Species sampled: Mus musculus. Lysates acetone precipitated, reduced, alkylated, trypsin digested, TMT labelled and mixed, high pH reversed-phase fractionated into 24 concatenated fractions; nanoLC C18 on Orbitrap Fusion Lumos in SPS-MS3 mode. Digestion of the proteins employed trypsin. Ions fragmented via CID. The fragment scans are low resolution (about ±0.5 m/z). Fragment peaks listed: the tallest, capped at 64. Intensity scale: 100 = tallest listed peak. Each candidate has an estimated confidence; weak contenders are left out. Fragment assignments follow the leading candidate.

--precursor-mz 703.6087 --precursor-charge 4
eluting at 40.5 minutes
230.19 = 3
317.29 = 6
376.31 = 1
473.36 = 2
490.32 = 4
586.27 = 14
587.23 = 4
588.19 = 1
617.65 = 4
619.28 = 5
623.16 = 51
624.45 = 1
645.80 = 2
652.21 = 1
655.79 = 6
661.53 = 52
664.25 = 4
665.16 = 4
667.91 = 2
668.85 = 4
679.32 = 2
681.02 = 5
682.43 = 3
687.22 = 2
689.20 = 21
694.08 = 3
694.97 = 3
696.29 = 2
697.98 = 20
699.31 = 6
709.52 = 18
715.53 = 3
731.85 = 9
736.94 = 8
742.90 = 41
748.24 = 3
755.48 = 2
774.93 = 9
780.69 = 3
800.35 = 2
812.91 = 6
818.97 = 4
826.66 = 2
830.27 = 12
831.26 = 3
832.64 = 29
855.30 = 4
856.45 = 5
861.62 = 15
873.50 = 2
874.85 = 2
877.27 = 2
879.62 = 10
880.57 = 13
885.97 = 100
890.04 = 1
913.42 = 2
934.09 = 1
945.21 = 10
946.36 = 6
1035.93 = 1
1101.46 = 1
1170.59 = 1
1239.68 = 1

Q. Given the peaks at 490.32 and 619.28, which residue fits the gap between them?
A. Peak-to-peak difference 128.96; matches glutamate (E), residue mass 129.04.

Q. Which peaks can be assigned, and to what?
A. 490.32 -> y2 +NK(tmt), 619.28 -> y3 +E, 748.24 -> y4 +E, 697.98 -> y7++ +C(cam)K(tmt)E, 755.48 -> y8++ +D, 623.16 -> y9+++ +K(tmt), 661.53 -> y10+++ +D, 742.90 -> y12+++ +ED, 832.64 -> y15+++ +PGD, 586.27 -> b4, 830.27 -> b6 +ED, 945.21 -> b7 +D, 709.52 -> b9++ +K(tmt)D, 731.85 -> b13+++, 774.93 -> b14+++ +E, 736.94 -> y12-H2O+++ or y12-NH3+++, 587.23 -> b4 isotope, 831.26 -> b6 isotope, 946.36 -> b7 isotope

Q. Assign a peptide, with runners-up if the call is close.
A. {"(tmt)-SPGDEDDK(tmt)DC(cam)K(tmt)EEENK(tmt)": "confident, 99%"}

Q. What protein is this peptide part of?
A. Hepatoma-derived growth factor-related protein 3 (Hdgfl3, Q9JMG7), residues 161 to 176.

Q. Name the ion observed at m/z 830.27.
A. The peak at m/z 830.27 comes from b6, that is, the first 6 residues (SPGDED), charge 1+.

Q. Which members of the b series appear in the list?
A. b4, b6, b7, b9, b13 and b14.